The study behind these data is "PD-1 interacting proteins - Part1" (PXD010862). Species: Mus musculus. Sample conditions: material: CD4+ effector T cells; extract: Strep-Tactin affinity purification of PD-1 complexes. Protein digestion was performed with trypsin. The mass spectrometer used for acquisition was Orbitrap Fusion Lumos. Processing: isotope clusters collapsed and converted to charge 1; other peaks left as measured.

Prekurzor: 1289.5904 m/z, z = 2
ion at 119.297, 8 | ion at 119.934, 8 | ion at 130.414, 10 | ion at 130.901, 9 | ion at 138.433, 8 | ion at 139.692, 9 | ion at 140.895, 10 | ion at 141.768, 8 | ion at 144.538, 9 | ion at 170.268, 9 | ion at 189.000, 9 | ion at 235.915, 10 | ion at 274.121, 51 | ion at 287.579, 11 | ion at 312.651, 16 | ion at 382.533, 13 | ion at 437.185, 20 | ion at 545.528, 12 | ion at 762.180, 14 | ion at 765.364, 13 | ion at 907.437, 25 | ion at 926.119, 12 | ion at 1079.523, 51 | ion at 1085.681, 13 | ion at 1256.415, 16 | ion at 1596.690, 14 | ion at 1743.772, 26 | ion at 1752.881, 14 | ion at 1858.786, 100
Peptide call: LC(+57.02)YVALDFEQEMATAASSSS(+27.99)LEK
ID confidence: 0.10
Other candidates: LC(+57.02)YVALDFEQEMATAAS(+27.99)SSSLEK [0.10]; LC(+57.02)YVALDFEQEMATAASS(+27.99)SSLEK [0.10]; LC(+57.02)YVALDFEQEMATAASSS(+27.99)SLEK [0.10]
Precursor neutral mass: 2577.166 Da
Peak annotations, taking the likeliest candidate: y7 765.364 | y9 907.437 | y11 1079.523 | y15 1596.690 | y16 1743.772 | y17 1858.786 | b2 274.121 | b3 437.185